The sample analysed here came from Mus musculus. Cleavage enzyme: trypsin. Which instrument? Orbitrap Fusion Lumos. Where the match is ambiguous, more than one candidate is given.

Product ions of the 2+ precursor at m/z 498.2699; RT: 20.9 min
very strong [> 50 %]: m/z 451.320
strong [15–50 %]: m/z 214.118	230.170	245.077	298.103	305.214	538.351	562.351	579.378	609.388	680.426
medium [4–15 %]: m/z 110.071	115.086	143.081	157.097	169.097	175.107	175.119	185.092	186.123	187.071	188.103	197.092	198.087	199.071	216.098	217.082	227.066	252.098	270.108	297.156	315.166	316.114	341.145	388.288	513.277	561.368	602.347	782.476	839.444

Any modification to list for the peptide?
Yes, the peptide has a TMTpro tag on K7.

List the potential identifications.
{"EDAAASK[TMTpro]": "99%"}

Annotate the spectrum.
451.320 [y1]; 538.351 [y2]; 680.426 [y4]; 214.118 [internal-AAA]; 609.388 [y3]; 245.077 [b2]; 305.214 [intact tag]; 298.103 [b3-H2O]; 316.114 [b3]; 227.066 [b2-H2O]; 143.081 [internal-AA]; 217.082 [a2]; 115.086 [internal-AA-CO]; 187.071 [internal-DA]

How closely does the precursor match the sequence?
Theoretical m/z = 498.2701, thus error = -0.3 ppm.

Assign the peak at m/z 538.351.
The ion y2 gives the peak at m/z 538.351; it corresponds to the last 2 residues (SK), charge 1+.

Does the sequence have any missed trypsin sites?
No site was missed.